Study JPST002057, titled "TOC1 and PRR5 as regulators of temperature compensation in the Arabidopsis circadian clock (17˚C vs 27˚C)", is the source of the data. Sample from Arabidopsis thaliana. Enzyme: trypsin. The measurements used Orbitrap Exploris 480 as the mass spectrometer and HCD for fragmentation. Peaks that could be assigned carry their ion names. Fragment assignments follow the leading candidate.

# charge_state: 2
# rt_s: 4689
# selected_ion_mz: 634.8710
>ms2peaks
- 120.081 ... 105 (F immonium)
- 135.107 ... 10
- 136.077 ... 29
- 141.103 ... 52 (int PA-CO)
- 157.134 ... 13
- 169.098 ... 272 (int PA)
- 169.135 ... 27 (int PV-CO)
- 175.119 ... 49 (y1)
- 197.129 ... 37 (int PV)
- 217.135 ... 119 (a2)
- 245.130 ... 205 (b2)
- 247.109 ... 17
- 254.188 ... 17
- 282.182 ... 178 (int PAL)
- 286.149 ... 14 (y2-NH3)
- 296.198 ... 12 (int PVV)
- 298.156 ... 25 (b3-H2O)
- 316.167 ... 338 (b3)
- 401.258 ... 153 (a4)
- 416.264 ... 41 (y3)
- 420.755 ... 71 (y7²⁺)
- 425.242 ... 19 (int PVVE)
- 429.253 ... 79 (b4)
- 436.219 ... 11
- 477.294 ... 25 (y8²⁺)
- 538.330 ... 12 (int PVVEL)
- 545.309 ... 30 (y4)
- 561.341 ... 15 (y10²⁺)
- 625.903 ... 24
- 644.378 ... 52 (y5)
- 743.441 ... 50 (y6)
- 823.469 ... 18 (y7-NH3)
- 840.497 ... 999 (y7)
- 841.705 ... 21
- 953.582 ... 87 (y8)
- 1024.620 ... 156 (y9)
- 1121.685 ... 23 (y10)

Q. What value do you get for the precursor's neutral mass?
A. The expression (m/z − 1.00728) × 2 evaluates to 1267.727 Da.

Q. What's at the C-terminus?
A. R = arginine.

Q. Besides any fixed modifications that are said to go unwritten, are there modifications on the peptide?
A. Nope.

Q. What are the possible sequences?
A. FPALPVVELQR
How sure: 99%
Alternatives: none found